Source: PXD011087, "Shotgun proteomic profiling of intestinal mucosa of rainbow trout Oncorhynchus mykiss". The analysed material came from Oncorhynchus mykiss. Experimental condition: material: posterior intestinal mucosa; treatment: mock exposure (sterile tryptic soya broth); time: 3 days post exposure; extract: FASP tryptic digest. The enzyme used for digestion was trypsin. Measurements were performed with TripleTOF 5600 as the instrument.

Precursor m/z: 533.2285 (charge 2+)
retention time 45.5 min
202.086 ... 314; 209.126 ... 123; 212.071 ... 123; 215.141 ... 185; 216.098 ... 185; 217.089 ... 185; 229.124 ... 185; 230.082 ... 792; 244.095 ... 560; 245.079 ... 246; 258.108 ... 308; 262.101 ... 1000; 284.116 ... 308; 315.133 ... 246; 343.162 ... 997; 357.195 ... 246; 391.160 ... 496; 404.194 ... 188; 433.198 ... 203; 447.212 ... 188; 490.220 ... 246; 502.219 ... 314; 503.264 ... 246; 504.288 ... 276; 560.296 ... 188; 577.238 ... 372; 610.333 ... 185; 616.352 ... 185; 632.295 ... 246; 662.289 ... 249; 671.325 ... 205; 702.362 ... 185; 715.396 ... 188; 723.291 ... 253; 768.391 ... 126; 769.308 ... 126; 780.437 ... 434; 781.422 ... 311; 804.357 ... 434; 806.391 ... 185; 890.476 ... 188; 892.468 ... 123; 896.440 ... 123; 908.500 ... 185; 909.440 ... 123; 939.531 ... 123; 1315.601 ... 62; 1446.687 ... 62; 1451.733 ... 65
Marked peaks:
| m/z | ion |
|---|---|
| 262.10 | y2 +DQ |
| 723.29 | y7 |
| 343.16 | b3 +NDI |
| 490.22 | b4 +F |
| 662.29 | b6 +GD |
| 804.36 | b8 +AA |
| 244.10 | y2-H2O |
| 245.08 | y2-NH3 |
| 315.13 | y3-H2O |
| 212.07 | b2-H2O |
| 202.09 | a2 |
| 258.11 | int(DAA) |
| 391.16 | int(FGDA) |
Match: NDIFGDAADQ
Assignment confidence: fairly high, 90%
Close rivals: none
Mods: none
Elemental formula: C44H64N12O19
Calculated mass: 1064.4411 Da
Error: +1.3 ppm
Explained intensity: 42%
Backbone bonds with an ion: 4 of 9
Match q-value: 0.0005
Residues whose order the peaks leave open: N1-I3, G5-D6, D9-Q10